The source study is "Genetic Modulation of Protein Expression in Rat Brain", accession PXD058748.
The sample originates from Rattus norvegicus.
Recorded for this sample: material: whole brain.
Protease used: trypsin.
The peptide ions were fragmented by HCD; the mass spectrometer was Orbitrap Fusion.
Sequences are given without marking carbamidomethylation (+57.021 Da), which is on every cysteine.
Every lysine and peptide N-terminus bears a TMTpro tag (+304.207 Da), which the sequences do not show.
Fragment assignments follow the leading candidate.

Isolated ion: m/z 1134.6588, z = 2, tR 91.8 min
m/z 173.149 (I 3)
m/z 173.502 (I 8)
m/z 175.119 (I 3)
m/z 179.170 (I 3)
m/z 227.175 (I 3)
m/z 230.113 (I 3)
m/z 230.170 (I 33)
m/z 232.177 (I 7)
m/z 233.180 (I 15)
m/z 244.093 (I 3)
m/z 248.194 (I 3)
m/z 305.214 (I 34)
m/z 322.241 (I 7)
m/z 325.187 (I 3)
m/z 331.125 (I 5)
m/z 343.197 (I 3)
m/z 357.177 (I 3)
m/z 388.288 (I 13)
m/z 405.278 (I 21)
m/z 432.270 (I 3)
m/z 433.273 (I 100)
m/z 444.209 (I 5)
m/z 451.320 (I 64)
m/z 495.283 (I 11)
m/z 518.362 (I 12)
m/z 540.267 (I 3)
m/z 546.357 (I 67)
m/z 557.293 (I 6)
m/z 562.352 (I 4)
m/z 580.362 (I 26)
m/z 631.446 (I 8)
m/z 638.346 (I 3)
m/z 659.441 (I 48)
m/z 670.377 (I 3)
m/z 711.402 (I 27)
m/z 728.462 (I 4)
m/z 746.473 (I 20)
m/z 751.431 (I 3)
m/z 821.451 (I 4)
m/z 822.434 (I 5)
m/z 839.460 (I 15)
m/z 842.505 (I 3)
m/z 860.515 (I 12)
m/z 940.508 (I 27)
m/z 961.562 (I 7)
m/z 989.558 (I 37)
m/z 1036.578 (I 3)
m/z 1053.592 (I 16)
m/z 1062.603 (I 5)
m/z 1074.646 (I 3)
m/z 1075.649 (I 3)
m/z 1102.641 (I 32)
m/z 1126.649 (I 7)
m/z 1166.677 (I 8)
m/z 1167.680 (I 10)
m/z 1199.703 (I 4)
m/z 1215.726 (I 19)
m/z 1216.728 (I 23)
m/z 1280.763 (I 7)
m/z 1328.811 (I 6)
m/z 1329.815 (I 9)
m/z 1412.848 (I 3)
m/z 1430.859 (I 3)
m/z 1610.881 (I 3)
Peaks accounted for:
ion	m/z
y1	451.320
y2	580.362
y3	711.402
y4	839.460
y5	940.508
y6	1053.592
y7	1166.677
b1	433.273
b2	546.357
b3	659.441
b4	746.473
b5	860.515
b6	989.558
b7	1102.641
b8	1215.726
b9	1328.811
y2-H2O	562.352
y4-H2O	821.451
y4-NH3	822.434
b4-H2O	728.462
b5-H2O	842.505
a1	405.278
a2	518.362
a3	631.446
a6	961.562
a7	1074.646
internal-LL	227.175
internal-TQ	230.113
internal-NE	244.093
internal-LTQ-H2O	325.187
internal-SNE	331.125
internal-LTQ	343.197
internal-NEL	357.177
internal-LSNE	444.209
tag ion	305.214
a7 isotope	1075.649
y7 isotope	1167.680
b8 isotope	1216.728
b9 isotope	1329.815
Rank 1: QLLSNELLLTQMEK (prob. 99%)
Modified residues: only the fixed ones
Elemental formula: C88[13C]14H176N20[15N]4O30S
Precursor mass error: -1.1 ppm
Cleavages seen: 13 of 13
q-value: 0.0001
Precursor neutral mass: 2267.303 Da
Order not shown by the fragments: none